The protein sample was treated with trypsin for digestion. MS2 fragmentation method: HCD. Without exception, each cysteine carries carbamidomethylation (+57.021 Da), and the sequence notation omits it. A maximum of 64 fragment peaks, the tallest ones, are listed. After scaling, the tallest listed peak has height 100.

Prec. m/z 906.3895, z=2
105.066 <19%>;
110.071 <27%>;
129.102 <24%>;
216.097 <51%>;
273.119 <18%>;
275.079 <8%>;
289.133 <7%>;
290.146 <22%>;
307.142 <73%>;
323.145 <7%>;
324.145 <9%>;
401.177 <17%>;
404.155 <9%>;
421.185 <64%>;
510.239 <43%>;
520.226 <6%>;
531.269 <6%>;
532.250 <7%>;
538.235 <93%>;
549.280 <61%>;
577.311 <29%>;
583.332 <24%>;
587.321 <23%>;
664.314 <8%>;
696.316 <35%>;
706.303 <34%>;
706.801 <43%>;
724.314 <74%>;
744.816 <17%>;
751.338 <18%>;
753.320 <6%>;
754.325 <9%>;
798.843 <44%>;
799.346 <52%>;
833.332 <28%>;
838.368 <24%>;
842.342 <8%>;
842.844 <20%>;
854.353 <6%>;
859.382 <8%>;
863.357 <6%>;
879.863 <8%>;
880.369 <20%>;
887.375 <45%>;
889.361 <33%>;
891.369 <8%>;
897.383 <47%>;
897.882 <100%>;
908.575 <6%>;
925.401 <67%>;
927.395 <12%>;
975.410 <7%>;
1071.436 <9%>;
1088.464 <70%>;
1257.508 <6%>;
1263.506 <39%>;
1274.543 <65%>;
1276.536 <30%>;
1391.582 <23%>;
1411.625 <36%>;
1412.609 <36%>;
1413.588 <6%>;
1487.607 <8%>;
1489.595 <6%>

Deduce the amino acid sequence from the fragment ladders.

Precursor m/z 906.3895, charge 2+, neutral mass 1810.764 Da.

y-ion ladder, read starting at the C-terminus, from H2O plus a proton (19.018):
y2 307.142: +288.124 = a mass that would fit C(+57.02) + K
y3 421.185: +114.043 = N
y4 549.280: +128.095 = K
y6 751.338: +202.058 = a mass that would fit A + M, or D + S
y7 838.368: +87.030 = S
y8 925.401: +87.033 = S
y9 1088.464: +163.063 = Y
y10 1274.543: +186.079 = W
Last y ion to whole peptide (MH+): 537.23 = a stretch that the mass alone does not identify

b ladder from the N-terminus, baseline proton = 1.007:
b2 216.097: +215.090 = a mass that would fit N + T, or Q + S
b3 273.119: +57.022 = G
b4 401.177: +128.058 = Q
b5 538.235: +137.058 = H
b6 724.314: +186.079 = W
b7 887.375: +163.061 = Y
b(n) 1263.506: +376.131 = a stretch that the mass alone does not identify
b(n) 1391.582: +128.076 = K
Interval from the last b ion to the full peptide (MH+ less H2O): 402.18 = a stretch that the mass alone does not identify

That gives <gap 215.090>GQHWYSS<gap 202.058>KN<gap 288.124>; these steps do not settle the rest.

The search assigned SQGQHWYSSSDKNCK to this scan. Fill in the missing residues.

215.090 Da is SQ, whose residues add up to 215.091.
202.058 Da is SD, whose residues add up to 202.059.
288.124 Da is C[Carbamidomethyl]K, whose residues add up to 288.126.
Calculated mass 1810.769 Da; observed 1810.764 Da.

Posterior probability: 99%
Identified fragments: 110.071 -> immonium H, 129.102 -> y1-H2O+, 216.097 -> b2+, 273.119 -> b3+, 275.079 -> internal NC, 289.133 -> y2-H2O+, 307.142 -> y2+, 323.145 -> internal GQH, 324.145 -> internal HW, 401.177 -> b4+, 404.155 -> y3-NH3+, 421.185 -> y3+, 510.239 -> a5+, 520.226 -> b5-H2O+, 531.269 -> y4-H2O+, 532.250 -> y4-NH3+, 538.235 -> b5+, 549.280 -> y4+, 696.316 -> a6+, 706.303 -> y11++, 706.801 -> y11++ 13C, 724.314 -> b6+, 751.338 -> y6+, 753.320 -> b13++, 798.843 -> y13++, 799.346 -> y13++ 13C, 833.332 -> b14++, 838.368 -> y7+, 854.353 -> y14-NH3++, 859.382 -> a7+, 887.375 -> b7+, 897.383 -> prec-H2O++, 897.882 -> prec-NH3++, 925.401 -> y8+, 1071.436 -> y9-NH3+, 1088.464 -> y9+, 1257.508 -> y10-NH3+, 1263.506 -> b11+, 1274.543 -> y10+, 1391.582 -> b12+